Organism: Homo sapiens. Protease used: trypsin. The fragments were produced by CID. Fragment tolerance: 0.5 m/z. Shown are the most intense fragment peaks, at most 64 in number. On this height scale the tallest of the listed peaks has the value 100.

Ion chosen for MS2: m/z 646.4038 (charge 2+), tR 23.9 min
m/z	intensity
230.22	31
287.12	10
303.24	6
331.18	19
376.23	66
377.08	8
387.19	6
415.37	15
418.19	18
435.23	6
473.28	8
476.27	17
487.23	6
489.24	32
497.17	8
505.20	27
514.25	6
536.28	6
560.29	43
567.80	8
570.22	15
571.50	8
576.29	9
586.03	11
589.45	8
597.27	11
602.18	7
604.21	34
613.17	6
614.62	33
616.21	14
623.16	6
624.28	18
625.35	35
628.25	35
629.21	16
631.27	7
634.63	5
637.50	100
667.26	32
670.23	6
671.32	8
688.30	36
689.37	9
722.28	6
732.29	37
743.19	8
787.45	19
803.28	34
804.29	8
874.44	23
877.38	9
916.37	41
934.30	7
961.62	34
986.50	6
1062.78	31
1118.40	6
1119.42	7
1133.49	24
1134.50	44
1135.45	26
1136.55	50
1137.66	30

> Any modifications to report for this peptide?
Yes, namely a TMT 6/10/11-plex tag on the N-terminus and a TMT 6/10/11-plex tag on K8.

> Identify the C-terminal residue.
That is lysine (K).

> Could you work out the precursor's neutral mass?
1290.793 Da, calculated as (m/z − 1.00728) × 2.

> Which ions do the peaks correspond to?
303.24 -> a1, 331.18 -> b1, 376.23 -> y1, 377.08 -> y1 13C, 418.19 -> b2, 487.23 -> b3-H2O, 489.24 -> y2, 505.20 -> b3, 560.29 -> y3, 576.29 -> a4, 604.21 -> b4, 637.50 -> precursor-H2O++, 671.32 -> y4-NH3, 688.30 -> y4, 689.37 -> y4 13C, 732.29 -> b5, 787.45 -> y5, 803.28 -> b6, 804.29 -> b6 13C, 874.44 -> y6, 916.37 -> b7, 961.62 -> y7

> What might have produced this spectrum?
[+229.1629]-TSSVQALK[+229.1629]
Confidence: almost certain, 99%
Close rivals: none

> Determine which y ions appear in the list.
y1, y2, y3, y4, y5, y6 and y7.

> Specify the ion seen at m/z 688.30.
The ion at m/z 688.30 is y4, corresponding to the last 4 residues (QALK), charge 1+.